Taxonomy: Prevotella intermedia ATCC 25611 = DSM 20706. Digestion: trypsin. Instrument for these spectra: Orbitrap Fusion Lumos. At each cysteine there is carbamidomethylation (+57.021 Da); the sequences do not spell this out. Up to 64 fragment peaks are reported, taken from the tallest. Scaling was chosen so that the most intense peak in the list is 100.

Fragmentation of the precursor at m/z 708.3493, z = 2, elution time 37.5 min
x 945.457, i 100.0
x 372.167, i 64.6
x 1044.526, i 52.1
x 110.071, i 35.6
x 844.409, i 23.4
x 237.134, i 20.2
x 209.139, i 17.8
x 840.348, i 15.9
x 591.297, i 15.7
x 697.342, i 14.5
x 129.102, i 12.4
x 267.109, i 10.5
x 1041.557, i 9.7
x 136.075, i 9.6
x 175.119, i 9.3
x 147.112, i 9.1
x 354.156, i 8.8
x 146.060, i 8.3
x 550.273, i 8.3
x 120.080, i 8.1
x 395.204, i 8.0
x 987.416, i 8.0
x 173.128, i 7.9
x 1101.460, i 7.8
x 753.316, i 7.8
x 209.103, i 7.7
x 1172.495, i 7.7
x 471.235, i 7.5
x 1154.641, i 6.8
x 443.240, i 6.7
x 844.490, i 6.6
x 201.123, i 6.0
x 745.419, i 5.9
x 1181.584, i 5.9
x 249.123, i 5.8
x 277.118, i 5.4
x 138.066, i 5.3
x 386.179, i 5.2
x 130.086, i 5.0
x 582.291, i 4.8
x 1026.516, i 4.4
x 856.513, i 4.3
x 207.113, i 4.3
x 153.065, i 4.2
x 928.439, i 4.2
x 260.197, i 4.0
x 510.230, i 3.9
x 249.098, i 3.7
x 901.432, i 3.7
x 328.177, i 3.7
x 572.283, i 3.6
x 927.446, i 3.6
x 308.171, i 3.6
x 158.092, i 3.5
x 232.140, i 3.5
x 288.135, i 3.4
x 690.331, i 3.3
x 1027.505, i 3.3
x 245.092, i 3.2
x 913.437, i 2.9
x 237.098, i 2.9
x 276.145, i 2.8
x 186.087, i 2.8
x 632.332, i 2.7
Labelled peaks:
ion	m/z
y1 +R	175.119
y2 +G	232.140
y5 +FNG	550.273
y6 +F	697.342
y7 +F	844.409
y8 +T	945.457
y9 +V	1044.526
y10 +H	1181.584
y10++	591.297
b3 +YAH	372.167
b4 +V	471.235
b5 +T	572.283
y1-NH3	158.092
y4-NH3	386.179
y8-H2O	927.446
y8-NH3	928.439
y9-H2O	1026.516
y9-NH3	1027.505
y10-H2O++	582.291
b3-H2O	354.156
a2	207.113
a4	443.240
int(VT-CO)	173.128
int(VT)	201.123
int(AH)	209.103
int(HV-CO)	209.139
int(HV)	237.134
int(TF)	249.123
int(AHV)	308.171
H immonium	110.071
F immonium	120.080
Y immonium	136.075
Candidates, best first: {"YAHVTFFFNGGR": "99%"}
Modified residues: none
Backbone bonds with an ion: 8 of 11
Protein match: 2,3-bisphosphoglycerate-independent phosphoglycerate mutase (gpmI, A0A2D3NC18)
Location: 330-341
Species: Prevotella intermedia